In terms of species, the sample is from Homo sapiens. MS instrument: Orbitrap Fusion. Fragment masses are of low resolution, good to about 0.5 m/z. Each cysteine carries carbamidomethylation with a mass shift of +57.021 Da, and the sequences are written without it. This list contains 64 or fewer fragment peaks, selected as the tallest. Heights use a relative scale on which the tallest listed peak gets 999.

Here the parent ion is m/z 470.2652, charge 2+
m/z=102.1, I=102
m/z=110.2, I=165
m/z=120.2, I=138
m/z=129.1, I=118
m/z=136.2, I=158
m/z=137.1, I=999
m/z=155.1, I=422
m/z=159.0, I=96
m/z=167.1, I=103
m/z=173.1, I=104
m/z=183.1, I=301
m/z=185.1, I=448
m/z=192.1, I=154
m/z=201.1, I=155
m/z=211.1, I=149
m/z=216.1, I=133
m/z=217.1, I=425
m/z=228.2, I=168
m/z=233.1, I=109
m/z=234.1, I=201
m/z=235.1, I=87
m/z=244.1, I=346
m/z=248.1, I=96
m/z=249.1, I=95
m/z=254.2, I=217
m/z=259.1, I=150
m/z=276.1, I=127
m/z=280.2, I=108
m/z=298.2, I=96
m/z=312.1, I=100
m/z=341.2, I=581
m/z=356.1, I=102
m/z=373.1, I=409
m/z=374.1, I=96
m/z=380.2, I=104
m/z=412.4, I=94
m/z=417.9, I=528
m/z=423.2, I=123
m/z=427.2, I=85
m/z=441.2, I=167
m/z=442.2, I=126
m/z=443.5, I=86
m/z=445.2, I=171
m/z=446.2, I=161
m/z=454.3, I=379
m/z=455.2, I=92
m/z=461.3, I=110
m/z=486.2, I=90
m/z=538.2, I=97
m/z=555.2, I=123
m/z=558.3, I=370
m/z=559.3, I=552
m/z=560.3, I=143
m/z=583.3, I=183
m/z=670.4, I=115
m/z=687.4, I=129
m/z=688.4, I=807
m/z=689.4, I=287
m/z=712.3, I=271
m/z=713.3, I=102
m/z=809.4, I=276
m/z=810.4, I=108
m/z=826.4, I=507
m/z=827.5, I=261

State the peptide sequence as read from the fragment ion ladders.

The precursor m/z of 470.2652 at charge 2+ translates to a neutral mass of 938.516 Da.

From the C-terminus, the y series, with water plus one proton (19.018) as its origin:
y? 155.1: +136.1 = unidentified residues
y? 254.2: +99.1 = V
y? 341.2: +87.0 = S
y? 454.3: +113.1 = L/I
y? 583.3: +129.0 = E
y? 712.3: +129.0 = E
y? 826.4: +114.1 = N
MH+ exceeds the last y ion by 113.1, corresponding to L/I

Reading from the N-terminal end, the b series starts at a proton (1.007):
b2 228.2: +227.2 = a gap that may be A + R, or K/Q + V, or L/I + N (this step gives no order)
b4 486.2: +258.0 = a mass that would fit E + E

Putting the steps together: LNEELSV<136.1>. This is not a full sequence. L stands for leucine or isoleucine, which have the same mass.

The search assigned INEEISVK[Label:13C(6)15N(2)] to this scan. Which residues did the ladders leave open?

The gap of 136.1 is K[Label:13C(6)15N(2)], calculated 136.109.
Calculated mass 938.516 Da; observed 938.516 Da.

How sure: 0.99
Matched peaks: 137.1 y1-H2O, 155.1 y1, 211.1 b2-NH3, 228.2 b2, 254.2 y2, 341.2 y3, 454.3 y4, 455.2 y4 iso1, 461.3 prec-H2O++, 486.2 b4, 583.3 y5, 712.3 y6, 713.3 y6 iso1, 809.4 y7-NH3, 810.4 y7-NH3 iso1, 826.4 y7, 827.5 y7 iso1